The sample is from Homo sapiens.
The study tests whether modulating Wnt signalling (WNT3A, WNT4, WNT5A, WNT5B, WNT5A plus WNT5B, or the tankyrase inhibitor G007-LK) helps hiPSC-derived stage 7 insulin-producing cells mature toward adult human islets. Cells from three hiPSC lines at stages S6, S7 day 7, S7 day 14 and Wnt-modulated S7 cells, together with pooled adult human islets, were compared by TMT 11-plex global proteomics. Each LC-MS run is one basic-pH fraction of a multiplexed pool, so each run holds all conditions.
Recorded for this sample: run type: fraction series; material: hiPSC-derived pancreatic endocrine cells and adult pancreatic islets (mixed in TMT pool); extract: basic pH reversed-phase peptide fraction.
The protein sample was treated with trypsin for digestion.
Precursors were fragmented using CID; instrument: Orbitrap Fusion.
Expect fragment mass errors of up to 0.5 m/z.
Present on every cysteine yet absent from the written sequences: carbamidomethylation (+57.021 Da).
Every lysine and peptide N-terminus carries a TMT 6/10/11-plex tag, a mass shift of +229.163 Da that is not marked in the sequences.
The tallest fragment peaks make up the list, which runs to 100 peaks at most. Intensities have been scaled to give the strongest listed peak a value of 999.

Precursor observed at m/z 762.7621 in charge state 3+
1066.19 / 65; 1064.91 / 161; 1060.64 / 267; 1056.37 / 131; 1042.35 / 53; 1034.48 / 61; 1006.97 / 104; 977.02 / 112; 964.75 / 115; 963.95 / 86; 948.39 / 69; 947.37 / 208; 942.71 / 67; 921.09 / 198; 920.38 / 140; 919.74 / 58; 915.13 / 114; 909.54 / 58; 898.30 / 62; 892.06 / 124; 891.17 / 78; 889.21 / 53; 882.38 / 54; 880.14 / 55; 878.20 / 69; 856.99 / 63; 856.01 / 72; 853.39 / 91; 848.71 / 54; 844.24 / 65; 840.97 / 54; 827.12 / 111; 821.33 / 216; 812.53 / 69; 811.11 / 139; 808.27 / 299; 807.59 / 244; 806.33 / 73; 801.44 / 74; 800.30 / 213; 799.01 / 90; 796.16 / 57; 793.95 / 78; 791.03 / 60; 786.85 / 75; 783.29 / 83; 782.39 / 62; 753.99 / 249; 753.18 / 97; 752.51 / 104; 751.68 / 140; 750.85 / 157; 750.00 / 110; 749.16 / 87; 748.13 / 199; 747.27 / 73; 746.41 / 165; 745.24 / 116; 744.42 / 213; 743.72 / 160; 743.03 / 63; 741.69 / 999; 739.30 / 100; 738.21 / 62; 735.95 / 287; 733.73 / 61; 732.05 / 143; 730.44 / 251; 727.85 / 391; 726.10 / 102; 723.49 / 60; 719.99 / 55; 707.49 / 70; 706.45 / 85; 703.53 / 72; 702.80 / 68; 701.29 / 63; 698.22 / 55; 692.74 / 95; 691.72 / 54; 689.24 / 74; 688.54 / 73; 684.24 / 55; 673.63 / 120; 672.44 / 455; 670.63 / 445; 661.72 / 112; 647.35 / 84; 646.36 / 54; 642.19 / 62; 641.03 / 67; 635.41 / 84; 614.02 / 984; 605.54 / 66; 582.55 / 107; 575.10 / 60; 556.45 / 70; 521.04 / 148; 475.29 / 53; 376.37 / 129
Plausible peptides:
1. QRELGLNADLFQPTSLVR | confident
Modified residues: only the fixed ones
Monoisotopic mass: 2285.2695 Da
From protein: E3 ubiquitin-protein ligase HECTD3 (HECTD3, Q5T447)
Protein positions: 375-392
Species: Homo sapiens
Neutral mass: 2285.264 Da
Fragment assignments: 521.04 b(7) 2+, 614.02 b(9) 2+, 670.63 b(10) 2+, 672.44 y(6), 673.63 y(6) isotope, 800.30 y(7), 801.44 y(7) isotope, 947.37 y(8), 948.39 y(8) isotope, 1006.97 b(16) 2+, 1060.64 y(9)